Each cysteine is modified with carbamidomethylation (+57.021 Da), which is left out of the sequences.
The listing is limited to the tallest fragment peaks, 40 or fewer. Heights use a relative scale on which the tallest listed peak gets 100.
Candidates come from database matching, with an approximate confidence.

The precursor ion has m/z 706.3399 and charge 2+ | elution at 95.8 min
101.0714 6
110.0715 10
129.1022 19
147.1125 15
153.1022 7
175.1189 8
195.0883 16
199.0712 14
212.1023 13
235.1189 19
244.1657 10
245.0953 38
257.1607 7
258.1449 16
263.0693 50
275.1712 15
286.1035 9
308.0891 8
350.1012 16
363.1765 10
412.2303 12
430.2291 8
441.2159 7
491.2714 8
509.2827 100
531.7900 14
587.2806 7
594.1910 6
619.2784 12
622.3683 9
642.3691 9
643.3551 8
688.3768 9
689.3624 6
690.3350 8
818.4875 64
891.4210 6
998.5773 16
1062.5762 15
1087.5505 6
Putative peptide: M(ox)DSPM(ox)PVIPHQK, near certain
PTMs: oxidation on M1 and oxidation on M5
Error: +1.2 ppm
Intensity explained: 78%
Cleavages seen: 8 of 11
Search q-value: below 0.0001
Protein: LIM domain-binding protein 3b isoform X1 (ldb3b, A0A8M2B2Z1)
Location: 97-108
Organism: Danio rerio
Neutral mass: 1410.665 Da
Order not shown by the fragments: M1-D2, P4-M5, P6-V7
Peak annotations:
101.0714 6 imm. Q
110.0715 10 imm. H
129.1022 19 y1-H2O
147.1125 15 y1
153.1022 7 ?
175.1189 8 ?
195.0883 16 ?
199.0712 14 b2-CH4SO
212.1023 13 ?
235.1189 19 int. PH
244.1657 10 ?
245.0953 38 int. PM(ox)
257.1607 7 y2-H2O
258.1449 16 y2-NH3
263.0693 50 b2
275.1712 15 y2
286.1035 9 b3-CH4SO
308.0891 8 ?
350.1012 16 b3
363.1765 10 int. PHQ
412.2303 12 y3
430.2291 8 ?
441.2159 7 int. PM(ox)PV
491.2714 8 y4-H2O
509.2827 100 y4
531.7900 14 y9 2+
587.2806 7 ?
594.1910 6 b5
619.2784 12 ?
622.3683 9 y5
642.3691 9 ?
643.3551 8 ?
688.3768 9 ?
689.3624 6 ?
690.3350 8 ?
818.4875 64 y7
891.4210 6 ?
998.5773 16 y9-CH4SO
1062.5762 15 y9
1087.5505 6 ?

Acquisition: Species sampled: Danio rerio. Sample details: material: whole brain homogenate. Digestion enzyme: trypsin. Mass spectrometer: Q Exactive.